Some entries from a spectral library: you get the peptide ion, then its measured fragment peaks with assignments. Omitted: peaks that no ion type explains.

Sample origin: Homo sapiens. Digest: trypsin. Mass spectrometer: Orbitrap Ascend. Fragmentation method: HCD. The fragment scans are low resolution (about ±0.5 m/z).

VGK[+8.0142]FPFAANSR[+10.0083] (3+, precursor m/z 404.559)
129.1 (125) a2
185.1 (240) y1
272.1 (93) y2
293.2 (87) b3
386.3 (586) y3
422.3 (163) b4-18
439.3 (111) y4-18
440.3 (317) b4
457.2 (761) y4
509.3 (79) a5
528.3 (854) y5 or y9^2+
537.3 (131) b5
675.4 (312) y6
684.4 (104) b6
754.4 (77) y7-18
772.5 (999) y7
919.5 (202) y8
Probability correct: 99%

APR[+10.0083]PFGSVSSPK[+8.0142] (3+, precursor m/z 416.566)
137.2 (513) y1-18
155.1 (400) y1
234.2 (252) y2-18
252.1 (999) y2
339.3 (359) y3
353.2 (166) b7-18^2+
408.2 (198) y4-18
426.2 (583) y4
432.3 (290) b4
508.3 (141) y5-17
525.3 (257) y5
540.3 (149) y10^2+
547.3 (259) b11^2+
588.9 (746) y11^2+
612.4 (154) y6
636.4 (226) b6
705.4 (190) b7-18
723.4 (316) b7
Probability correct: 99%